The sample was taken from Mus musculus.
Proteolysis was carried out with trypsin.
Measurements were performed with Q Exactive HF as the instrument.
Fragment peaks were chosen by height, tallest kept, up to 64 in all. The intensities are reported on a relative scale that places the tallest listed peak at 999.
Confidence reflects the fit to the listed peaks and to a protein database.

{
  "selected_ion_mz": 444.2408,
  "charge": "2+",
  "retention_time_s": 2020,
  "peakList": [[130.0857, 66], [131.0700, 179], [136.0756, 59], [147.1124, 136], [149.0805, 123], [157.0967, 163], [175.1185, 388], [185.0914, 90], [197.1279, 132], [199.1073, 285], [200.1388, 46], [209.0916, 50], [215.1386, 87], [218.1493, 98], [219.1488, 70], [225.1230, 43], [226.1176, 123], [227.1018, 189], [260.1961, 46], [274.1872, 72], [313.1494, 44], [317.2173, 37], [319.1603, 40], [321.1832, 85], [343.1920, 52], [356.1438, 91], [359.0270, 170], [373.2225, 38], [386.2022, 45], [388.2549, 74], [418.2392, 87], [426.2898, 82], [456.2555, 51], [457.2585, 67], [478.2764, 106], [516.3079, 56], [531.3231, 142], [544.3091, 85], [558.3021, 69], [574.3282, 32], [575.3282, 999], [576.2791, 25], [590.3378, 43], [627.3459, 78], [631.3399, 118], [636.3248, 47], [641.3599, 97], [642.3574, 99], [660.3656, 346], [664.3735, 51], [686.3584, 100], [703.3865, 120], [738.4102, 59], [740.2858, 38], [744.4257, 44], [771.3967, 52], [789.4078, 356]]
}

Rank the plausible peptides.
SPQPGFVR
Posterior probability: 99%

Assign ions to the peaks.
575.3282 y5; 175.1185 y1; 157.0967 a2; 703.3865 y6; 478.2764 y4; 686.3584 y6-NH3; 185.0914 b2; 274.1872 y2; 558.3021 y5-NH3; 313.1494 b3

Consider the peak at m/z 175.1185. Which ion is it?
The peak at m/z 175.1185 comes from y1, that is, the last residue (R), charge 1+.